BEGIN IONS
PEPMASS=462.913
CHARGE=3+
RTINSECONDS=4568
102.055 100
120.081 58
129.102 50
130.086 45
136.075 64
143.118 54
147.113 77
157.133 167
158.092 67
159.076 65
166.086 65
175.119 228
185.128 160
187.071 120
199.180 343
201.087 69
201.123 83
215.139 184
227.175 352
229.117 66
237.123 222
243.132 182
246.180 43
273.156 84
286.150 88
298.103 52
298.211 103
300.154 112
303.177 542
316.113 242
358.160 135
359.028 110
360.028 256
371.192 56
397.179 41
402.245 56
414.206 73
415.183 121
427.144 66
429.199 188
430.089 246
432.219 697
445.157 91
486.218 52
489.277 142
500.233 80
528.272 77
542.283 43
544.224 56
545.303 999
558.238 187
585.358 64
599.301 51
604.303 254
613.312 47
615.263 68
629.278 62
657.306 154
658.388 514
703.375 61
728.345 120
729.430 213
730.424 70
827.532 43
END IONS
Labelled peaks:
175.119: y1
303.177: y2
432.219: y3
545.303: y4
273.156: y4²⁺
658.388: y5
729.430: y6
243.132: b2
358.160: b3
429.199: b4
558.238: b5
657.306: b6
728.345: b7
158.092: y1-NH3
286.150: y2-NH3
414.206: y3-H2O
528.272: y4-NH3
215.139: a2
157.133: internal-AL-CO
159.076: internal-DA-CO
185.128: internal-AL
187.071: internal-DA
199.180: internal-LL-CO
201.087: internal-AE
201.123: internal-EV-CO
227.175: internal-LL
229.117: internal-EV
298.103: internal-EDA-H2O
298.211: internal-ALL
300.154: internal-AEV
316.113: internal-EDA
371.192: internal-LEQ
415.183: internal-DAEV
445.157: internal-EDAE
102.055: imm. E
Matches:
1) LEDAEVALLEQR picked at isotope +1 [fairly confident]
Molecular formula: C59H100N16O22
Calculated mass: 1384.7198 Da
Cleavages seen: 10 of 11
Stretches of unproven order: L1-E2

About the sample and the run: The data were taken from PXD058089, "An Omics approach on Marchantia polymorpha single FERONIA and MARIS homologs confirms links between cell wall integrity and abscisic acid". Sampled organism(s): Marchantia polymorpha. Conditions of this sample: run type: fraction series; material: thallus with rhizoids; pooled conditions: Tak-1, Tak-2, Mpfer-1, Mpmri-1; extract: strong cation exchange fractionation; fraction: SCX fraction 5. Proteolysis was carried out with trypsin. Note that the data were acquired on Q Exactive Plus with HCD fragmentation.